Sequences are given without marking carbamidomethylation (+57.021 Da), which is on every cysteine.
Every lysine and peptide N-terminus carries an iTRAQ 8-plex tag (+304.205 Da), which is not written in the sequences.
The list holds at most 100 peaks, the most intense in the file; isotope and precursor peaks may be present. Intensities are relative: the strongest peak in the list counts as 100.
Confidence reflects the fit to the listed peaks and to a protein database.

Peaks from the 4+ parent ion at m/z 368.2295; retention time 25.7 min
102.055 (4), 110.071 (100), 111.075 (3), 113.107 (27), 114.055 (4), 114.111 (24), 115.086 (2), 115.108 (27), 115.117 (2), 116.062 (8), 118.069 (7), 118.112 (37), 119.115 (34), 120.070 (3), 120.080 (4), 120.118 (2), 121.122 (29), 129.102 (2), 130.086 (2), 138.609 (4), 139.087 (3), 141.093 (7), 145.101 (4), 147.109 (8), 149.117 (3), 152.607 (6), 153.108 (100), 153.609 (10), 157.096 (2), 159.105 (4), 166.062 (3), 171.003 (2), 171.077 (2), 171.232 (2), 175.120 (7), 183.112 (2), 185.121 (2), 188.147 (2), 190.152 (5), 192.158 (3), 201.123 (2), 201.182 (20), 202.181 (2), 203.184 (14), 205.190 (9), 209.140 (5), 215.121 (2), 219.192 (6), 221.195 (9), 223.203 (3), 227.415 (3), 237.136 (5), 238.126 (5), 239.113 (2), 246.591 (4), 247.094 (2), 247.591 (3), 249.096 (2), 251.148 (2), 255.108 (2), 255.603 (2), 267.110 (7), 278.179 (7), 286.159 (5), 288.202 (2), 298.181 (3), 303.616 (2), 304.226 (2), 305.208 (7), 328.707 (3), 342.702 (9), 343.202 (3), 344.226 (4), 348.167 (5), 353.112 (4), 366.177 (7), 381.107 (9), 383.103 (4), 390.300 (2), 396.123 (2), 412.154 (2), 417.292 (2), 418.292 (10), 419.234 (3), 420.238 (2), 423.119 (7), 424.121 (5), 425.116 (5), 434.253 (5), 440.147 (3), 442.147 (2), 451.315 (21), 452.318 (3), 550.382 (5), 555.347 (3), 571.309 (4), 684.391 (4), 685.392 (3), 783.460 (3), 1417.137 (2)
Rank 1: IHEVHVK, probability 0.98
Cleavages seen: 6 of 6; Observed mass: 1468.889 Da
Fragment assignments: 451.315 y1, 550.382 y2, 344.226 y3(2+), 418.292 b1, 555.347 b2, 278.179 b2(2+), 684.391 b3, 342.702 b3(2+), 783.460 b4, 390.300 a1, 348.167 int(HEV-H2O), 366.177 int(HEV), 102.055 imm(E), 110.071 imm(H), 305.208 intact tag, 113.107 reporter ion, 114.111 reporter ion, 115.108 reporter ion, 115.117 reporter ion, 118.112 reporter ion, 119.115 reporter ion, 120.118 reporter ion, 121.122 reporter ion, 111.075 imm(H)+i, 343.202 b3(2+)+i, 452.318 y1+i, 685.392 b3+i

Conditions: Taxon: Capra hircus. Recorded for this sample: strain: Anhui white goat; material: ovary; itraq mix: prepubertal and pubertal ovaries. Enzyme used for proteolysis: trypsin. Tandem mass spectra were obtained on Q Exactive HF.